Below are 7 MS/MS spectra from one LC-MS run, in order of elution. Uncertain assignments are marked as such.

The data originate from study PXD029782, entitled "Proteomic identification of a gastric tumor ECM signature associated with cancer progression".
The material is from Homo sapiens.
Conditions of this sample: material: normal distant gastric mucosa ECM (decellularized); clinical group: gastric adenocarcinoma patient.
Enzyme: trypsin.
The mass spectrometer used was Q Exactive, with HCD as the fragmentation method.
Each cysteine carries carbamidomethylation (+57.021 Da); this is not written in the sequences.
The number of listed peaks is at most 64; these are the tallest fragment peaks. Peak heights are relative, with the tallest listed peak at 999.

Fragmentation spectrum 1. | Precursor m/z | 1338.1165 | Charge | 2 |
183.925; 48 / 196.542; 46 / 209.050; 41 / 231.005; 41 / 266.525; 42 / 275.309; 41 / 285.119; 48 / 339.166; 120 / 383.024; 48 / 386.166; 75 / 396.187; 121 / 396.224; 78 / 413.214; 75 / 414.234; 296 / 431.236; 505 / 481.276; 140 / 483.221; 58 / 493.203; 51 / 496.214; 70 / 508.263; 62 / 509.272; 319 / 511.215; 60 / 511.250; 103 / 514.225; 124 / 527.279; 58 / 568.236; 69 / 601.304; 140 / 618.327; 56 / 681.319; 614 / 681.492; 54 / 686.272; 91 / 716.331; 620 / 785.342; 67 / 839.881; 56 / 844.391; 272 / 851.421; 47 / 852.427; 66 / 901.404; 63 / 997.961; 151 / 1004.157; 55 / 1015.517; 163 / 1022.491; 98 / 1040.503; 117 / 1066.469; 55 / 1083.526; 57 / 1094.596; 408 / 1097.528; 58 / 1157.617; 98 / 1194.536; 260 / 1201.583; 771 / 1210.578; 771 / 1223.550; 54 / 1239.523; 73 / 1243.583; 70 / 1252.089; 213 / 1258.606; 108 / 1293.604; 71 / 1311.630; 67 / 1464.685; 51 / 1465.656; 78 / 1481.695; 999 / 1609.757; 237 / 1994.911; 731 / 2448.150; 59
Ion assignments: 431.236 y4, 716.331 y7 +P[+15.9949]GD, 844.391 y9 +GA, 1040.503 y11 +PV, 1097.528 y12 +G, 1210.578 y13 +P[+15.9949], 1311.630 y14 +T, 1481.695 y16 +P[+15.9949]G, 1609.757 y18 +GA, 1994.911 y22, 997.961 y22^2, 1252.089 y28^2, 511.215 b6, 568.236 b7 +G, 681.319 b8 +L, 1066.469 b12, 1194.536 b14 +GA, 1465.656 b17 +P[+15.9949]GT, 1022.491 y11-18, 1243.583 y28-17^2, 493.203 b6-18, 483.221 a6, 339.166 int(P[+15.9949]GPA), 386.166 int(P[+15.9949]GSQ), 396.187 int(P[+15.9949]GPAG), 509.272 int(P[+15.9949]GPAGL), 514.225 int(P[+15.9949]GSQGA)
Best candidate: GDP[+15.9949]GPAGLP[+15.9949]GSQGAP[+15.9949]GTP[+15.9949]GPVGAP[+15.9949]GDAGQR - doubtful

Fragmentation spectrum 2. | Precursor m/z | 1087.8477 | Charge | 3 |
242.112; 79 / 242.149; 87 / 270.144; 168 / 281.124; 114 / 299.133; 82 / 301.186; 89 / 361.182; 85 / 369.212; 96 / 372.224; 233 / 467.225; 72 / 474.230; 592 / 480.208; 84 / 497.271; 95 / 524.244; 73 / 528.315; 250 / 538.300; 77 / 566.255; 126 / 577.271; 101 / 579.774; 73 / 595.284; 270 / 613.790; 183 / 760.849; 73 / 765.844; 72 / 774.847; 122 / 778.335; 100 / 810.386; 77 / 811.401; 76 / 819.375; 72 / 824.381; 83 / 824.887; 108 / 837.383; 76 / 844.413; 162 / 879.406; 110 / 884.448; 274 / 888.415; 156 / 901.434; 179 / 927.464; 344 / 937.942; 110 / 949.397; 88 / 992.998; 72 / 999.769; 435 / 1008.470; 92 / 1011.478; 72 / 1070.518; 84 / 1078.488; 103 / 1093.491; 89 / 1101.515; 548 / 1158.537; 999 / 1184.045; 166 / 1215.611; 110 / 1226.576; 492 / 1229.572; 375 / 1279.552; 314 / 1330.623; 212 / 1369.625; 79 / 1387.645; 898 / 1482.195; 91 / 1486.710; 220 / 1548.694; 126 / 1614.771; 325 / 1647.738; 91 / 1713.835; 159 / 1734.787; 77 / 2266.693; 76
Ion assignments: 361.182 y3 +GER, 474.230 y4 +P[+15.9949], 844.413 y8, 901.434 y9 +G, 1101.515 y11 +P[+15.9949]S, 1158.537 y12 +G, 579.774 y12^2, 1229.572 y13 +A, 1330.623 y14 +T, 1387.645 y15 +G, 1486.710 y16 +V, 1614.771 y18 +GA, 1713.835 y19 +V, 1482.195 y32^2, 242.112 b3 +GPS, 299.133 b4 +G, 566.255 b7 +PP[+15.9949]G, 1093.491 b12, 1279.552 b14 +GE, 1548.694 b17 +P[+15.9949]GV, 774.847 b17^2, 824.381 b18^2 +V, 888.415 b20^2 +GA, 937.942 b21^2 +V, 1369.625 y15-18, 281.124 b4-18, 765.844 b17-18^2, 879.406 b20-18^2, 1008.470 b23-17^2, 270.144 int(P[+15.9949]GV), 369.212 int(P[+15.9949]GVV), 497.271 int(P[+15.9949]GVVGA), 824.887 b18^2 13C
Best candidate: GPSGPP[+15.9949]GP[+15.9949]DGNKGEP[+15.9949]GVVGAVGTAGP[+15.9949]SGP[+15.9949]SGLP[+15.9949]GER - doubtful

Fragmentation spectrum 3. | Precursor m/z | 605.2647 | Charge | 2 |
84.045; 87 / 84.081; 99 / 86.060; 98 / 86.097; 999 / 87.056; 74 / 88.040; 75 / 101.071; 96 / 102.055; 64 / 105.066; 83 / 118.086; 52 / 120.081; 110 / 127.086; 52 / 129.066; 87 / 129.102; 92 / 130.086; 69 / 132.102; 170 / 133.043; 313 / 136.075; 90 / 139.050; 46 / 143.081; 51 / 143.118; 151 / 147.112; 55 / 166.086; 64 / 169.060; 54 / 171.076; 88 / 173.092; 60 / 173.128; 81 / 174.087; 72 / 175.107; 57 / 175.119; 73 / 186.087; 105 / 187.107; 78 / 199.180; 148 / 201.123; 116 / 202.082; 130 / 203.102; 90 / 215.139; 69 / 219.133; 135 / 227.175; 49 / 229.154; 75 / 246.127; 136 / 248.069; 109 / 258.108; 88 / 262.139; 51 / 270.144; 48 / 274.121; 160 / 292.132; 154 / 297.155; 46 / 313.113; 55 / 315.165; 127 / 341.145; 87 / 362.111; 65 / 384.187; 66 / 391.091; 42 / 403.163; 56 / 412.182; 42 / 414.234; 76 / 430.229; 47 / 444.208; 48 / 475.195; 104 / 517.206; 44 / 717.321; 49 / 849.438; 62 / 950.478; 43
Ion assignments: 132.102 y1 +I, 292.132 y2 +C, 202.082 b2 +NS, 315.165 b3 +L, 475.195 b4 +C, 717.321 b6 +IE, 274.121 y2-18, 297.155 b3-18, 87.056 a1, 174.087 a2, 362.111 int(NSC), 403.163 int(CIE), 444.208 int(IENS), 517.206 int(CIEN), 84.045 imm E-18, 86.097 imm L/I, 102.055 imm E, 133.043 imm C(cam)
Best candidate: NSLCIENSCI - confident
Monoisotopic mass: 1208.5166 Da
Precursor error: -1.4 ppm

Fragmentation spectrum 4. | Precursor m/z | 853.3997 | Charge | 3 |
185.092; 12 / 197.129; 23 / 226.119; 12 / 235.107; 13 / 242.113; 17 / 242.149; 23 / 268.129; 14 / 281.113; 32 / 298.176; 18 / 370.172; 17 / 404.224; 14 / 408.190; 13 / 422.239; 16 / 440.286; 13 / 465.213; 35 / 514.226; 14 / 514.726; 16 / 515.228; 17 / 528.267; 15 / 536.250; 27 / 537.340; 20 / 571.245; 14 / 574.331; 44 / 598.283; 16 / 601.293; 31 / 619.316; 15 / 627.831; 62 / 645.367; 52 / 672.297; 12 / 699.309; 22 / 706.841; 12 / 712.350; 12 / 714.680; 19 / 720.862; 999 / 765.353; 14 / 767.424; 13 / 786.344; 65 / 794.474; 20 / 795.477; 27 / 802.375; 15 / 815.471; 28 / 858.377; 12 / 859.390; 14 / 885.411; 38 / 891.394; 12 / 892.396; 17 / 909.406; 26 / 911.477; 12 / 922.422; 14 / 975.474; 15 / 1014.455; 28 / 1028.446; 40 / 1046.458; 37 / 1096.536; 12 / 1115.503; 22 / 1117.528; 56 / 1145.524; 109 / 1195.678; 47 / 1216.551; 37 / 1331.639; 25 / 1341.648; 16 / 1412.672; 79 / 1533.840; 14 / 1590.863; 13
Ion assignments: 408.190 y3 +CTK, 465.213 y4 +G, 536.250 y5 +A, 699.309 y6 +Y, 786.344 y7 +S, 885.411 y8 +V, 1014.455 y9 +E, 1115.503 y10 +T, 1216.551 y11 +T, 1412.672 y13 +PV, 706.841 y13^2, 601.293 b5, 858.377 b7 +PC, 1046.458 b9 +ST, 1145.524 b10 +V, 1341.648 b12 +PV, 1028.446 b9-18, 514.726 b9-18^2, 1117.528 a10, 298.176 int(TVP), 528.267 int(PVTTE), 515.228 b9-18^2 13C
Best candidate: N[+0.9840]ETRVPCSTVPVTTEVSYAGCTK isolated at M+1 - fairly confident
Monoisotopic mass: 2556.1836 Da

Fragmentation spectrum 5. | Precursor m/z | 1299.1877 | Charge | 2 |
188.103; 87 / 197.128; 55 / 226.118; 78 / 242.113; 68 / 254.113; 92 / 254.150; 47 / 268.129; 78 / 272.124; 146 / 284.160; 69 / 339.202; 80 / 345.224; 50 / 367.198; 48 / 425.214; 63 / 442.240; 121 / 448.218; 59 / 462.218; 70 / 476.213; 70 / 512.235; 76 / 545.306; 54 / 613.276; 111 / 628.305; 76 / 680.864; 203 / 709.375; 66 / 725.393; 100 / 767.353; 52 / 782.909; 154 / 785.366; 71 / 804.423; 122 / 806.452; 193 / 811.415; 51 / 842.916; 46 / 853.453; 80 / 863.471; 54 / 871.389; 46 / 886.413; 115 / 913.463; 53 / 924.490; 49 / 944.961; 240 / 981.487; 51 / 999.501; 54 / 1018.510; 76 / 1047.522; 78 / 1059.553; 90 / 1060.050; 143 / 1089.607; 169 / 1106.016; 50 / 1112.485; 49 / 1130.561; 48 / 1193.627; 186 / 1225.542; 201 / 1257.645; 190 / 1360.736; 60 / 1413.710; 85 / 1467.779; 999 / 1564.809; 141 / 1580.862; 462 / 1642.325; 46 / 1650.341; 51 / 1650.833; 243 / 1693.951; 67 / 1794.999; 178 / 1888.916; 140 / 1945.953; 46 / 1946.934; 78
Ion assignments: 804.423 y8, 1257.645 y12, 1467.779 y14 +PL, 1580.862 y15 +L, 1693.951 y16 +I, 1794.999 y17 +T, 725.393 y14-18^2, 512.235 b5-18, 785.366 b8-18, 886.413 b9-18, 999.501 b10-18, 339.202 int(PLQ)
Best candidate: EAN[+0.9840]LTSSVTILPLPLQN[+0.9840]ATVEAGTR - leaning or EAN[+0.9840]LTSSVTILPLPLQ[+0.9840]NATVEAGTR - doubtful
The fragments leave the site open.

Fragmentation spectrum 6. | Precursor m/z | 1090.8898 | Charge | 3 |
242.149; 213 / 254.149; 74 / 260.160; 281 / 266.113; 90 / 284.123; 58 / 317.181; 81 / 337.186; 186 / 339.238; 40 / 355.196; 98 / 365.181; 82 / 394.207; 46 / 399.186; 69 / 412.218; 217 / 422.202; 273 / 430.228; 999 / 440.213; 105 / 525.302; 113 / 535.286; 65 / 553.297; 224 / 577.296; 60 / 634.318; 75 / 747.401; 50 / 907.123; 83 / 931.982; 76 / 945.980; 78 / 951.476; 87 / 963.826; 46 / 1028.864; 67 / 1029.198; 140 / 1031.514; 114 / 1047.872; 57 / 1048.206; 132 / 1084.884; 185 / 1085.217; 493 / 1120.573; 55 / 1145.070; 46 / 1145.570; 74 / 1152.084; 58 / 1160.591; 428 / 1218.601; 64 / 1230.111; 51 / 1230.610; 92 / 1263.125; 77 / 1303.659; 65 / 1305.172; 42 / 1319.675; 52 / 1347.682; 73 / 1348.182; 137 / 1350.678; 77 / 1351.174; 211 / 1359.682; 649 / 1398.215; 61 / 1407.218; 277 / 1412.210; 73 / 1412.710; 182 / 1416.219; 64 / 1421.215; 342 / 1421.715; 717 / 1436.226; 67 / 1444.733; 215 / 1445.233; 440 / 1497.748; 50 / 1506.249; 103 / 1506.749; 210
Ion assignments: 260.160 y2 +P[+15.9949]K, 317.181 y3 +G, 430.228 y4 +P[+15.9949], 577.296 y5 +F, 634.318 y6 +G, 747.401 y7 +I, 1031.514 y10 +P[+15.9949]GN, 1160.591 y24^2, 1359.682 y28^2, 1416.219 y29^2 +L, 1028.864 y32^3 +PVG, 1047.872 y33^3 +G, 284.123 b3 +EGP, 440.213 b5 +VG, 553.297 b6 +L, 951.476 b10, 1120.573 b24^2, 1347.682 b29^2, 1421.215 b30^2 +F, 1506.249 b32^2 +P[+15.9949]G, 242.149 y2-18, 412.218 y4-18, 1152.084 y24-17^2, 1350.678 y28-18^2, 1351.174 y28-17^2, 1407.218 y29-18^2, 1436.226 y30-17^2, 266.113 b3-18, 365.181 b4-18, 422.202 b5-18, 535.286 b6-18, 1412.210 b30-18^2, 1412.710 b30-17^2, 1497.748 b32-17^2, 525.302 a6, 1084.884 prec-18^3, 1085.217 prec-17^3, 254.149 int(GPV), 399.186 int(P[+15.9949]GID), 1029.198 y32^3 13C, 1048.206 y33^3 13C, 1348.182 b29^2 13C, 1421.715 b30^2 13C, 1506.749 b32^2 13C
Best candidate: EGPVGLP[+15.9949]GIDGRP[+15.9949]GPIGPAGARGEP[+15.9949]GNIGFP[+15.9949]GP[+15.9949]K - doubtful

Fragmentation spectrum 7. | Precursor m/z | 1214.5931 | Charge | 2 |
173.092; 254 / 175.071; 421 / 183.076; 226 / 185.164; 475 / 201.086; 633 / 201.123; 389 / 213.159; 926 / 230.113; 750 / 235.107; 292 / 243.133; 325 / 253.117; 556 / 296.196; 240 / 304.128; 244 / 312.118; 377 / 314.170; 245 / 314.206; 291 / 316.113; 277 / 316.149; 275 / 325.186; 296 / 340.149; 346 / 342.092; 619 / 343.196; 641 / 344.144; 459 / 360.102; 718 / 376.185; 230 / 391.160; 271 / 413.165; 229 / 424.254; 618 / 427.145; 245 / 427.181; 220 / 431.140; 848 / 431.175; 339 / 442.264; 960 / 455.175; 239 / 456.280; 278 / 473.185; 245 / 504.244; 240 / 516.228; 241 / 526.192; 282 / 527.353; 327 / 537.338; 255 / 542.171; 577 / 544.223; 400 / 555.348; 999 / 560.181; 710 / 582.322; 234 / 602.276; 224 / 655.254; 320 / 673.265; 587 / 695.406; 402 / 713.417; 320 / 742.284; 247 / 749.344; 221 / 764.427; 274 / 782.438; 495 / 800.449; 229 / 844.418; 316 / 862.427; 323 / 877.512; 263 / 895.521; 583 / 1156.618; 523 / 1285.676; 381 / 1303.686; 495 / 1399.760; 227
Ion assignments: 253.117 y2 +SF, 340.149 y3 +S, 213.159 b2 +VL, 314.206 b3 +T, 442.264 b4 +Q, 555.348 b5 +I, 713.417 b7 +GT, 800.449 b8 +S, 1156.618 b11 +IQD, 1303.686 b12 +F, 235.107 y2-18, 296.196 b3-18, 424.254 b4-18, 537.338 b5-18, 695.406 b7-18, 782.438 b8-18, 895.521 b9-18, 1285.676 b12-18, 185.164 a2, 527.353 a5, 314.170 int(IEA), 316.113 int(AED), 316.149 int(DLS), 325.186 int(LTQ-18), 342.092 int(EDD-18), 343.196 int(LTQ), 344.144 int(DDL), 360.102 int(EDD), 376.185 int(DFI), 391.160 int(QDF), 431.140 int(AEDD), 431.175 int(DDLS), 456.280 int(LTQI), 473.185 int(EDDL), 504.244 int(IQDF)
Best candidate: VLTQIGTSIQDFIEAEDDLSSF - fairly confident
Monoisotopic mass: 2427.1693 Da
Precursor error: +1.0 ppm